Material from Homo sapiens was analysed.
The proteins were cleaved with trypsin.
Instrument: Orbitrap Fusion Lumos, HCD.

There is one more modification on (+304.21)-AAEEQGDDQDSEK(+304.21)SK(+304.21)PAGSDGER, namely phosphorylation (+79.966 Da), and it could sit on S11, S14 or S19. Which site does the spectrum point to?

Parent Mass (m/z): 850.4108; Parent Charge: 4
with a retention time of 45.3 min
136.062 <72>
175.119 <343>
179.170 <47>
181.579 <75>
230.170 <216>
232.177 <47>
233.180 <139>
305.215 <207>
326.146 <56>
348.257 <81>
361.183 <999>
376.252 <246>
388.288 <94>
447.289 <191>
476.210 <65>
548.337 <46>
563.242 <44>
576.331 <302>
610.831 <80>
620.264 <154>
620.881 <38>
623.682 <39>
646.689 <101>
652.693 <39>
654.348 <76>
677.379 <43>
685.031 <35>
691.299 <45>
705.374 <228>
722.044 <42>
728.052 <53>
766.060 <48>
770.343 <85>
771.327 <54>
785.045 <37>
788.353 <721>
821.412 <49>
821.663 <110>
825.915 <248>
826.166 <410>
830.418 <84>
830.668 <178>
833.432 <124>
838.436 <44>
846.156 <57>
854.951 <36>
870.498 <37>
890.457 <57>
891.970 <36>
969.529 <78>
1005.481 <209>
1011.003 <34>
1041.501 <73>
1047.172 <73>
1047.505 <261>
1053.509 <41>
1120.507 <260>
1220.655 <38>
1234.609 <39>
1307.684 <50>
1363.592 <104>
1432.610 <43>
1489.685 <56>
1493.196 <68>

Result: site S11, (+304.21)-AAEEQGDDQDS(+79.97)EK(+304.21)SK(+304.21)PAGSDGER. Checked against y12^3+ at 623.682, y10^2+ at 654.348 and y10 at 1307.684: S11 fits, no fit for S14. The assignment to S11 agrees with y9^2+ at 610.831, y6 at 620.264 and y8 at 788.353, while the assignment to S19 does not.

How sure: 0.99
Ions assigned:
- y1, 175.119
- whole tag, 305.215
- a1, 348.257
- y3, 361.183
- b1, 376.252
- b2, 447.289
- y4, 476.210
- a3, 548.337
- y5, 563.242
- b3, 576.331
- y9^2+, 610.831
- y6, 620.264
- y12^3+, 623.682
- y10^2+, 654.348
- a4, 677.379
- y7, 691.299
- b4, 705.374
- y8-18, 770.343
- y8-17, 771.327
- y8, 788.353
- prec-98^4+, 825.915
- prec-98^4+ isotope, 826.166
- b5, 833.432
- prec-17^4+, 846.156
- y11^2+, 870.498
- b6, 890.457
- y13-98^2+, 969.529
- b7, 1005.481
- b8, 1120.507
- y9, 1220.655
- y18-98^2+, 1234.609
- y10, 1307.684
- b10, 1363.592
- b11-98, 1432.610